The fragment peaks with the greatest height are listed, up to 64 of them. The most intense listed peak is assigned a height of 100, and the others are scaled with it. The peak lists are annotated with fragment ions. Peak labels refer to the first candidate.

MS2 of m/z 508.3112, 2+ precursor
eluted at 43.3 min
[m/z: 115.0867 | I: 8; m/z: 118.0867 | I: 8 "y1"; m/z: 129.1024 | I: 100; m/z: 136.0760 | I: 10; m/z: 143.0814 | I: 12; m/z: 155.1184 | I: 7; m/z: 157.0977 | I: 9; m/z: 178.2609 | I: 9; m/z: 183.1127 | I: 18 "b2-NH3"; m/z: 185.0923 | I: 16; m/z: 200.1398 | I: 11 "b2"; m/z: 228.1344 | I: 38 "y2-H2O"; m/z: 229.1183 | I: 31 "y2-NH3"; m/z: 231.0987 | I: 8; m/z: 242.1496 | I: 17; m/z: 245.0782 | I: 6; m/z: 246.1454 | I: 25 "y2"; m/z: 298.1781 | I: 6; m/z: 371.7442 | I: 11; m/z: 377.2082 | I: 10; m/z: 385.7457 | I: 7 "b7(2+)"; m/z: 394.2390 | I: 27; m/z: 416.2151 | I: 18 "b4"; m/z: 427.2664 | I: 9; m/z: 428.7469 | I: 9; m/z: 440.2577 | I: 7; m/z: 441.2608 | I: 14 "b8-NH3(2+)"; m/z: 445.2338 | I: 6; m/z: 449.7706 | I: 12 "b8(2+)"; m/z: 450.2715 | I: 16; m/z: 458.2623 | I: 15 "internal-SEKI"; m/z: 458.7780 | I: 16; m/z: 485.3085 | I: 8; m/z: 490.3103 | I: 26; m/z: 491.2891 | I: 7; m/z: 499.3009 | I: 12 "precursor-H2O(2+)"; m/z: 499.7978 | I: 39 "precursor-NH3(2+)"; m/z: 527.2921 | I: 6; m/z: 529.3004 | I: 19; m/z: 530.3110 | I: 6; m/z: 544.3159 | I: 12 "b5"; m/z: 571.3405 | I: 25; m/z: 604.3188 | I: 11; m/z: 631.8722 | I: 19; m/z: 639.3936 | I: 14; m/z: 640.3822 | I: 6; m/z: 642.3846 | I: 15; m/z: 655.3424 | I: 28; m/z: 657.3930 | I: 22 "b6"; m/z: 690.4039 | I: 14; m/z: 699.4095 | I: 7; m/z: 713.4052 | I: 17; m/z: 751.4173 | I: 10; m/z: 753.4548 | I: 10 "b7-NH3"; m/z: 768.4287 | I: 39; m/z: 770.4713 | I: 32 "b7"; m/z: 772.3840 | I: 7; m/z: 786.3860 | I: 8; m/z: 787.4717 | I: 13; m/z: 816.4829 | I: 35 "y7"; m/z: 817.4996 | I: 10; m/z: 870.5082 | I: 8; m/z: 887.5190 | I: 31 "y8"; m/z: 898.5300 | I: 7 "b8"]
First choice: KASEKILQV, probability 99%
Mods: none
Formula: C45H82N12O14
Explained intensity: 38%
Cleavages seen: 7 of 8
Protein: Treacle protein (TCOF1, Q13428)
Measured neutral mass: 1014.608 Da
Stretches of unproven order: S3-E4

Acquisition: Species sampled: Homo sapiens. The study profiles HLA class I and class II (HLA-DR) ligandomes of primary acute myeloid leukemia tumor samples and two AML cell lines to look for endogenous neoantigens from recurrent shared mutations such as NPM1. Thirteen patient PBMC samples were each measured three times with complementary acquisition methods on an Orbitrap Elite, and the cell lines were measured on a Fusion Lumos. The sample: clinical group: acute myeloid leukemia; extract: HLA-bound peptides (immunoprecipitation). The experiment did not involve protease digestion of the sample. Note that fragmentation was by HCD.